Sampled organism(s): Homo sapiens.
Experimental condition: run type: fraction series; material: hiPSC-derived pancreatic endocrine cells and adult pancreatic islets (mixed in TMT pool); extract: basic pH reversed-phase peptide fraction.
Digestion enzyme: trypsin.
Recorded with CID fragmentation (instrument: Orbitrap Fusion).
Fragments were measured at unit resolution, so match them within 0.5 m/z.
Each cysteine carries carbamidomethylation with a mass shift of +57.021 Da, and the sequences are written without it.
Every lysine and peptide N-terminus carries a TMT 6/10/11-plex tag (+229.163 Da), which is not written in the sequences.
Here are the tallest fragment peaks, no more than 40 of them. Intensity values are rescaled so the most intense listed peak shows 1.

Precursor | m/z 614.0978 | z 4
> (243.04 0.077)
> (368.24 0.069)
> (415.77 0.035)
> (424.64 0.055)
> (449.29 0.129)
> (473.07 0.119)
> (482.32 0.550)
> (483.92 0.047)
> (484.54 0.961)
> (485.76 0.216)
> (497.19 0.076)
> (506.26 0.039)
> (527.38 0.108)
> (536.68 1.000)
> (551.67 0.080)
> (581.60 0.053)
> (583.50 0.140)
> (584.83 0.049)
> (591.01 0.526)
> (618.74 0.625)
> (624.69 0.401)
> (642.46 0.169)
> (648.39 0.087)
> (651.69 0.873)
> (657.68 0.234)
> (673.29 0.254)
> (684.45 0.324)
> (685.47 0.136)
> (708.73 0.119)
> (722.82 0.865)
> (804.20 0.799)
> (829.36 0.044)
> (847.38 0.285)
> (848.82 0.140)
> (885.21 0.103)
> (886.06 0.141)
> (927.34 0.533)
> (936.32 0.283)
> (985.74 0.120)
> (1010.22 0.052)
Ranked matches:
- KRGWDENVYYTVPLVR (90%)
Modified residues: only the fixed ones; Monoisotopic mass: 2452.3633 Da; Share of listed intensity explained: 63%; Bond coverage: 7 of 15; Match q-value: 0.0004; Precursor neutral mass: 2452.362 Da
Annotated peaks:
mz,ion
484.54,y4
243.04,y4²⁺
583.50,y5
684.45,y6
424.64,y7²⁺
506.26,y8²⁺
551.67,b5²⁺
673.29,b7²⁺
722.82,b8²⁺
482.32,b8³⁺
804.20,b9²⁺
536.68,b9³⁺
591.01,b10³⁺
936.32,b11²⁺
624.69,b11³⁺
985.74,b12²⁺
657.68,b12³⁺
685.47,y6 iso1